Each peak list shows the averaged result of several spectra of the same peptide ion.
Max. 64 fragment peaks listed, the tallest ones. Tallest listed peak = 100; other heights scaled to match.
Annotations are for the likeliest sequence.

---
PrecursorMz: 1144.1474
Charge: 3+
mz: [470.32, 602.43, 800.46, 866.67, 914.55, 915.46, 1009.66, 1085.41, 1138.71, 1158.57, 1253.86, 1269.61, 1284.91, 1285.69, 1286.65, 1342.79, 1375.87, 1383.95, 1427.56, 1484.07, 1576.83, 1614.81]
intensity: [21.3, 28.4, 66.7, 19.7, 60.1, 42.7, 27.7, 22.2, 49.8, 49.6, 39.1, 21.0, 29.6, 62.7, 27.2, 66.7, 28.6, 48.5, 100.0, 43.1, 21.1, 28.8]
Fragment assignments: y8 at 914.55; y11 at 1285.69; y14 at 1576.83; y22++ at 1284.91; y8 13C at 915.46; y11 13C at 1286.65
Best hit: DADVLSFNSGHWWTHTGSM[+15.9949]QGWDYMGESGR
Estimated probability: 0.40
Lower-ranked matches: DADVLSFNSGHW[+15.9949]WTHTGSMQGWDYMGESGR, 0.05; DADVLSFNSGHWW[+15.9949]THTGSMQGWDYMGESGR, 0.05
The peaks do not settle the modification site.

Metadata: The sample originates from Zea mays. Precursors were fragmented using HCD. Fragment tolerance: 0.5 m/z.